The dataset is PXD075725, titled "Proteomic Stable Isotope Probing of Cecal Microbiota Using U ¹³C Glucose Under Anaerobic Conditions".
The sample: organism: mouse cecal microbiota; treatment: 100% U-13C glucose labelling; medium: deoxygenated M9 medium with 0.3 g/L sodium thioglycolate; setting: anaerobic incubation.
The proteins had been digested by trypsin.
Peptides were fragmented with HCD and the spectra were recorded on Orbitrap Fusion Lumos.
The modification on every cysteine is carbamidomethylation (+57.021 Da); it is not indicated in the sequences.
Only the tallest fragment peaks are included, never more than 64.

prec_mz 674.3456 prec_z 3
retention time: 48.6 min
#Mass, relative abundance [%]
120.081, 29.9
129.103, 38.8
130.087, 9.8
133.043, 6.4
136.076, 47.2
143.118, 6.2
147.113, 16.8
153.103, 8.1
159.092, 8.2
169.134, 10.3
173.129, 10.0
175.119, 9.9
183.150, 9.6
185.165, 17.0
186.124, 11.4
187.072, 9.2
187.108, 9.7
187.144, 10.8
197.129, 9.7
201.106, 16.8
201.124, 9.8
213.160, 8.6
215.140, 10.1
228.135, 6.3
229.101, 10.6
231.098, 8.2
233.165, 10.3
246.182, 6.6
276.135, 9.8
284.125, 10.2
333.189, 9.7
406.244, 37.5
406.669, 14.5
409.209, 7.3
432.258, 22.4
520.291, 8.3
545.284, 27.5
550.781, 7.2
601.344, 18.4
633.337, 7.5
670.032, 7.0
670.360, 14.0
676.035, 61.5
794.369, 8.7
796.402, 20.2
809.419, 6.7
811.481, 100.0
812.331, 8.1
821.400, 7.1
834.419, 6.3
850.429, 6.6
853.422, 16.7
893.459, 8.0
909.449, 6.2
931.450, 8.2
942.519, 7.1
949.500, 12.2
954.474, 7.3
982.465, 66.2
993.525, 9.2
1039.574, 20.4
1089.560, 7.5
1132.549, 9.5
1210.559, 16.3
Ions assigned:
* 175.119 = y1 +R
* 601.344 = y5
* 811.481 = y7 +PI
* 406.244 = y7 2+
* 942.519 = y8 +M
* 1039.574 = y9 +P
* 520.291 = y9 2+
* 633.337 = b5
* 796.402 = b6 +Y
* 853.422 = b7 +G
* 982.465 = b8 +E
* 1210.559 = b10 +PM
* 120.081 = b2-NH3 2+
* 954.474 = a8
* 187.072 = GE internal
* 201.106 = PM-CO internal
* 228.135 = IN internal
* 229.101 = PM internal
* 284.125 = GEP internal
* 136.076 = Y immonium
Putative IDs:
* VRVDYYGEPMPINQIAR (very high, 99%)
Matched intensity: 47%
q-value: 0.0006
Observed mass: 2020.015 Da
Order taken from the database: V1-Y5, P11-I12, N13-A16